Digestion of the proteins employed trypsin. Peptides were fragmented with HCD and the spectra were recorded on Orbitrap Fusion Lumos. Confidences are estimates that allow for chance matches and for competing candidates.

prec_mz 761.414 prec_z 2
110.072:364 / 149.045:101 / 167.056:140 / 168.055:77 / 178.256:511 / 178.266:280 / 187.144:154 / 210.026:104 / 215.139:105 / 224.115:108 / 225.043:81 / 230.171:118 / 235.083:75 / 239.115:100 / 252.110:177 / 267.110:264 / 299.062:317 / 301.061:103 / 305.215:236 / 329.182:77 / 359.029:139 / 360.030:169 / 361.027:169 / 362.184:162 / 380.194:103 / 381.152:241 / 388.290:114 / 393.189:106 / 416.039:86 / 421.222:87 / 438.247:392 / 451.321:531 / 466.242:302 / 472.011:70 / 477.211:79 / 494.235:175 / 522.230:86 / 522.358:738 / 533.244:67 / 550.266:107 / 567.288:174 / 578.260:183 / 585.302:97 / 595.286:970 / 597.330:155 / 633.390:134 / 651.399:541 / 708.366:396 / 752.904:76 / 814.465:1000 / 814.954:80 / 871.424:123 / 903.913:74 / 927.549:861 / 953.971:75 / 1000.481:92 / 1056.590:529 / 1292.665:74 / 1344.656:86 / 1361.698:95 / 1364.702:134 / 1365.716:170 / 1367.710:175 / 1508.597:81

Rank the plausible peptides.
TLNHEIYEAK(tmtpro)
Confidence: 99%

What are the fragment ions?
- imm. H, 110.072
- a2, 187.144
- b2, 215.139
- internal NH-CO, 224.115
- internal HE-CO, 239.115
- internal NH, 252.110
- internal HE, 267.110
- whole tag, 305.215
- b3, 329.182
- internal HEI-H2O, 362.184
- internal HEI, 380.194
- internal NHE, 381.152
- a4, 438.247
- y1, 451.321
- b4, 466.242
- internal LNHE, 494.235
- y2, 522.358
- a5, 567.288
- b5-NH3, 578.260
- b5, 595.286
- y7^2+, 597.330
- y3-H2O, 633.390
- y3, 651.399
- b6, 708.366
- precursor-NH3^2+, 752.904
- y4, 814.465
- b7, 871.424
- y5, 927.549
- b8, 1000.481
- y6, 1056.590

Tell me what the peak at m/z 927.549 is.
That's y5 at m/z 927.549, in other words the last 5 residues (IYEAK), charge 1+.

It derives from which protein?
Amine oxidase [flavin-containing] B (Maob, Q8BW75), residues 249 to 258.

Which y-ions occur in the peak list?
y1, y2, y3, y4, y5, y6 and y7.